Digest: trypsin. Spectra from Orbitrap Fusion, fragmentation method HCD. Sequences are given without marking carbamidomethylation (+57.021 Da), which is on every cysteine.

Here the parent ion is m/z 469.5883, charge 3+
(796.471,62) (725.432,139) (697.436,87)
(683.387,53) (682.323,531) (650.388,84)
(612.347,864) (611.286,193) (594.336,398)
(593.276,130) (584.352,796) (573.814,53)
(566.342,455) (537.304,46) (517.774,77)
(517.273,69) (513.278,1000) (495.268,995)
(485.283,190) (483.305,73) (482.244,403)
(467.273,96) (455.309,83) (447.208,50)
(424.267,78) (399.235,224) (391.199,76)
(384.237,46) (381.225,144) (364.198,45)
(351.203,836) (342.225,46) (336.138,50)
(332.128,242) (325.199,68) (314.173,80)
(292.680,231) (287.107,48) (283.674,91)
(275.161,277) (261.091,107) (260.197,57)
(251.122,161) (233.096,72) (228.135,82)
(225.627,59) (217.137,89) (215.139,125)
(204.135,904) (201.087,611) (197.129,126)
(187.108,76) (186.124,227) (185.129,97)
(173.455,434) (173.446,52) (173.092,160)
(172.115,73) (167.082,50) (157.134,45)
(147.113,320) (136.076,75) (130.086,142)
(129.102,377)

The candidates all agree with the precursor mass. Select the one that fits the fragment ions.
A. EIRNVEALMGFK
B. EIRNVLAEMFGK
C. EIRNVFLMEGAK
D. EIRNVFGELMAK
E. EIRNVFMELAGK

Candidate B. Number of matched b and y ions: 6 for A, 11 for B, 4 for C, 4 for D and 5 for E.

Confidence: 99%
Assignments:
* 147.113 = y1
* 204.135 = y2
* 351.203 = y3
* 482.244 = y4
* 611.286 = y5
* 682.323 = y6
* 399.235 = b3
* 513.278 = b4
* 612.347 = b5
* 725.432 = b6
* 796.471 = b7
* 129.102 = y1-H2O
* 130.086 = y1-NH3
* 186.124 = y2-H2O
* 187.108 = y2-NH3
* 593.276 = y5-H2O
* 573.814 = y10-H2O++
* 381.225 = b3-H2O
* 495.268 = b4-H2O
* 594.336 = b5-H2O
* 215.139 = a2
* 485.283 = a4
* 584.352 = a5
* 697.436 = a6
* 157.134 = int(LA-CO)
* 173.092 = int(AE-CO)
* 185.129 = int(LA)
* 201.087 = int(AE)
* 233.096 = int(EM-CO)
* 261.091 = int(EM)
* 314.173 = int(LAE)
* 332.128 = int(AEM)
* 336.138 = int(MFG)
* 384.237 = int(IRN)
* 483.305 = int(IRNV)